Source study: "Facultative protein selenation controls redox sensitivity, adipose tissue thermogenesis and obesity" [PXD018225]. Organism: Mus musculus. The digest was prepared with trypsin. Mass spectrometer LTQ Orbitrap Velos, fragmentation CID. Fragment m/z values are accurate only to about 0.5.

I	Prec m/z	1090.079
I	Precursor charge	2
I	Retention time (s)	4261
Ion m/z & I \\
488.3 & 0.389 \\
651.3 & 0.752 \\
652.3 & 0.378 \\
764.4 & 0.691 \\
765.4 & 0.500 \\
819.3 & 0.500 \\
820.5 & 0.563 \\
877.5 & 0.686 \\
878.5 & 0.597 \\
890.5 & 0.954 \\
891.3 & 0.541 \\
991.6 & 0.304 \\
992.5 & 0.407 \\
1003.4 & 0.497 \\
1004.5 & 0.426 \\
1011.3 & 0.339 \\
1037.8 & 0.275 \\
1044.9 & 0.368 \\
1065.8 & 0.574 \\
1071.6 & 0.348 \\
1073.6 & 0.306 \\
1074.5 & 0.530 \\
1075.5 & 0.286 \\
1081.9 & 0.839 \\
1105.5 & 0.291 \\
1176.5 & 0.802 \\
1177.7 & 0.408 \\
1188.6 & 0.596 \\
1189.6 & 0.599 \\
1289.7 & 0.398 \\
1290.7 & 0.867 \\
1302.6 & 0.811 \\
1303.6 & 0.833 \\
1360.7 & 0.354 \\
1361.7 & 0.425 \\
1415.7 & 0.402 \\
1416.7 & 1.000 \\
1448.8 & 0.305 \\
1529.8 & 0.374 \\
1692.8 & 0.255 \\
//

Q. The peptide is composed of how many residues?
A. 14 residues long.

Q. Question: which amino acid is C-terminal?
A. K, lysine.

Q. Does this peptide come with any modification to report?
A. Yes, modified as follows: a TMT 6/10/11-plex tag on the N-terminus, N-ethylmaleimide on C12 and a TMT 6/10/11-plex tag on K14.

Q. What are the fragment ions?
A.
y4+: 819.3
y5+ +A: 890.5
y6+ +I: 1003.4
y7+ +A: 1074.5
y8+ +N: 1188.6
y9+ +N: 1302.6
y10+ +L: 1415.7
b2+ +(+229.16)-EE: 488.3
b3+ +Y: 651.3
b4+ +I: 764.4
b5+ +L: 877.5
b7+ +NN: 1105.5
b8+ +A: 1176.5
b9+ +I: 1289.7
b10+ +A: 1360.7
b3+ M+1: 652.3
y5+ M+1: 891.3
y7+ M+1: 1075.5
b8+ M+1: 1177.7
y9+ M+1: 1303.6

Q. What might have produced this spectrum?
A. (+229.16)-EEYILNNAIASC(+125.05)QK(+229.16) [99%]

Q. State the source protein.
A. 3-hydroxyisobutyryl-CoA hydrolase, mitochondrial (Hibch, Q8QZS1), residues 119 to 132.

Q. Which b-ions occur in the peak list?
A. b2, b3, b4, b5, b7, b8, b9 and b10.

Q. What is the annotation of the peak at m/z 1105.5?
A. m/z: 1105.5 | Ion: b7+ | Description: the first 7 residues (EEYILNN), charge 1+

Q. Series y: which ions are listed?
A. y4, y5, y6, y7, y8, y9 and y10.